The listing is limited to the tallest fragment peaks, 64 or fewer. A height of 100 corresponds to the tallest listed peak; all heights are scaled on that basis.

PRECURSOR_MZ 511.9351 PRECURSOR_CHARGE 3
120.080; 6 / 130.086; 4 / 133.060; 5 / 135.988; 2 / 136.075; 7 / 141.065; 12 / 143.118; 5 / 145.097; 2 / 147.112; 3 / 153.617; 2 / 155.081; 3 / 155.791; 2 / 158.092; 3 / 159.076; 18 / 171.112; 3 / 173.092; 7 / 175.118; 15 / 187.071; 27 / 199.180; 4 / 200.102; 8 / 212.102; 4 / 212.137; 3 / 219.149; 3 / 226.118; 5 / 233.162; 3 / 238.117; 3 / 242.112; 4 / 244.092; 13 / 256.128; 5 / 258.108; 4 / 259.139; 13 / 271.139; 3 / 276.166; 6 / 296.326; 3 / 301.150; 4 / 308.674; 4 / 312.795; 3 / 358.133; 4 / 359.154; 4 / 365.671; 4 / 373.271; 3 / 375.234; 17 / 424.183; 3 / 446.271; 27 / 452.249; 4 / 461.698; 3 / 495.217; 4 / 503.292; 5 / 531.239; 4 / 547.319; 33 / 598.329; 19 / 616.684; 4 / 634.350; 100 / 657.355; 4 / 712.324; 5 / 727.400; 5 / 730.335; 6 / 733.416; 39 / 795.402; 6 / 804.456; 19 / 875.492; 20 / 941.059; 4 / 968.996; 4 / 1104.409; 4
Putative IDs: {"ADATTAQAAVSTAVTR": "confident"}
Modified residues: none
Elemental formula: C62H108N20O25
Calculated mass: 1532.7794 Da
Precursor error: +2.6 ppm
Protein: Uncharacterized protein (THSYN_15395, A0A2K8U9C6)
Residues: 27-42
Protein's organism: Candidatus Thiodictyon
Observed mass: 1532.783 Da
Ions assigned: AV-CO internal 143.12; AT-CO internal 145.10; AT-H2O internal 155.08; y1-NH3 158.09; a2 159.08; AV internal 171.11; AT internal 173.09; y1 175.12; b2 187.07; AQ internal 200.10; b3 258.11; y2-NH3 259.14; AQA internal 271.14; y2 276.17; TAQ internal 301.15; y6-H2O²⁺ 308.67; b4 359.15; y3 375.23; y4 446.27; b6 531.24; y5 547.32; y6 634.35; b8-H2O 712.32; b8 730.34; y7 733.42; y8 804.46; y9 875.49

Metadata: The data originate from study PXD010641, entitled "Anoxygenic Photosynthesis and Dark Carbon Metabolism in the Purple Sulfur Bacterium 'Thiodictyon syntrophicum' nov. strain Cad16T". Organism: Candidatus Thiodictyon syntrophicum str. Cad16. Cell pellets lysed in sodium deoxycholate, sonicated, digested with iST kit; nanoLC C18 column, Q Exactive DDA, label-free quantification with MaxQuant. Sample details: strain: Cad16T; genome: GCA_002813775.1; material: cells from in situ dialysis bag culture; medium: autotrophic Pfennig's medium II; setting: Lake Cadagno chemocline, in situ. Digested with trypsin. Tandem mass spectra were obtained on Q Exactive by means of HCD fragmentation.